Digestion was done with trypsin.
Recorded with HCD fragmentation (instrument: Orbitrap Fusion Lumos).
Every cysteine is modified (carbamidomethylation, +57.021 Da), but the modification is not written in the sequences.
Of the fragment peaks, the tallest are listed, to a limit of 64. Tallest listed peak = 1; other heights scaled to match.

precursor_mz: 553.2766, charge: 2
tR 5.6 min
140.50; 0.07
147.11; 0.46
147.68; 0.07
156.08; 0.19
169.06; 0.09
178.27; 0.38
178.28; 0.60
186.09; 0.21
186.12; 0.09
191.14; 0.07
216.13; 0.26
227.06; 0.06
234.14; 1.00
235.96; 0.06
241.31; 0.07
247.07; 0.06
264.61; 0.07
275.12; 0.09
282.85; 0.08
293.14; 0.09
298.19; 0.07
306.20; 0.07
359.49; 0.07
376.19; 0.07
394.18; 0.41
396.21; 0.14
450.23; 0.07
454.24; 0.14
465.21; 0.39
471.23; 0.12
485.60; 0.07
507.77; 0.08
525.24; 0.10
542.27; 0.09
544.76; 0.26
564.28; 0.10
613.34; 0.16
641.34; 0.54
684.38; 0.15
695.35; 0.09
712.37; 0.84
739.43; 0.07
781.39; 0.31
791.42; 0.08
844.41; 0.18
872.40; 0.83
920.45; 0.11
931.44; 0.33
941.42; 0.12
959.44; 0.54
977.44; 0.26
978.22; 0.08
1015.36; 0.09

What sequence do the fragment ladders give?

Neutral precursor mass: 1104.539 Da, from m/z 553.2766 at charge 2+.

Reading the y ions from the C-terminus, with water plus a proton (19.018) as the start:
y1 147.11: +128.09 = K
y2 234.14: +87.03 = S
y3 394.18: +160.04 = C(+57.02)
y4 465.21: +71.03 = A
y5 564.28: +99.07 = V
y7 791.42: +227.14 = possibly A + R, or L/I + N, or Q + V
Step from the last y ion to MH+: 314.13 = possibly Q + W

Starting from a proton (1.007), the b series reads from the N-terminus:
b2 186.09: +185.08 = possibly A + N, or G + Q
b4 471.23: +285.14 = possibly E + R, or V + W
b5 542.27: +71.04 = A
b6 641.34: +99.07 = V
b7 712.37: +71.03 = A
b8 872.40: +160.03 = C(+57.02)
b9 959.44: +87.04 = S
MH+ minus water minus the last b ion: 128.10 = K

Between the cleavages of b 186.09 and y 791.42, by the precursor mass: 129.04 = E
Between the cleavages of b 471.23 and y 791.42, by the precursor mass: 156.10 = R

The steps fix {185.08}ERAVACSK, where a mass stands for residues that they leave open.

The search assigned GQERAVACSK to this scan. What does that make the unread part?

185.08: GQ, 185.080 by calculation
Calculated mass 1104.535 Da; observed 1104.539 Da.

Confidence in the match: 99%
Labelled peaks:
234.14	y(2)
712.37	b(7)
872.40	b(8)
959.44	b(9)
641.34	b(6)
147.11	y(1)
394.18	y(3)
465.21	y(4)
931.44	a(9)
544.76	p-NH3²⁺
216.13	y(2)-H2O
186.09	b(2)
844.41	a(8)
613.34	a(6)
684.38	a(7)
396.21	y(7)²⁺
941.42	b(9)-H2O
471.23	b(4)
525.24	b(5)-NH3
564.28	y(5)
542.27	b(5)
695.35	b(7)-NH3
169.06	b(2)-NH3
791.42	y(7)